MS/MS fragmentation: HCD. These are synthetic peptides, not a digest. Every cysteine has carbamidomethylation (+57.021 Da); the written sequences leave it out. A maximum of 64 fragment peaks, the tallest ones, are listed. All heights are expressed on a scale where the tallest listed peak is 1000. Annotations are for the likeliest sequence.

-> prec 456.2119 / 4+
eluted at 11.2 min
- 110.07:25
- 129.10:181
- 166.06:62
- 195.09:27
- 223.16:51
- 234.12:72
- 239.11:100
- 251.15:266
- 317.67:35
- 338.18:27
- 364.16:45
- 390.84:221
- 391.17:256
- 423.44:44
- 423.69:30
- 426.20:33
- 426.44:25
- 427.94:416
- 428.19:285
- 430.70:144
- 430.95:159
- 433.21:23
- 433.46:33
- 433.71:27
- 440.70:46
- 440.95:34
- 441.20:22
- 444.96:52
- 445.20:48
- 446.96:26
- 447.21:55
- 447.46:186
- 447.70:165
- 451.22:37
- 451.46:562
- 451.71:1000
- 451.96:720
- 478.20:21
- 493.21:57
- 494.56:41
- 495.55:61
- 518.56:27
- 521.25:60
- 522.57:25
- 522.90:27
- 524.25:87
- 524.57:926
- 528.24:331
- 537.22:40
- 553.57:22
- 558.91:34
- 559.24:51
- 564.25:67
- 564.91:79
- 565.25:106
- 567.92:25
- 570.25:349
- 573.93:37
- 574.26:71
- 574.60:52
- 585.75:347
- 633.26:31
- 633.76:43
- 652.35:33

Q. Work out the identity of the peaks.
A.
364.16  y3+
493.21  y4+
391.17  y6++
537.22  y8++
585.75  y9++
390.84  y9+++
495.55  y12+++
524.57  y13+++
570.25  y14+++
427.94  y14++++
251.15  b2+
338.18  b3+
524.25  b5+
652.35  b6+
521.25  b9++
559.24  b14+++
129.10  y1-H2O+
317.67  b6-H2O++
223.16  a2+
451.71  precursor-H2O++++
451.96  precursor-NH3++++
110.07  H immonium
428.19  y14++++ M+1

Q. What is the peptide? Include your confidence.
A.
* LHSGEKPYECKECGK (confidence 99%)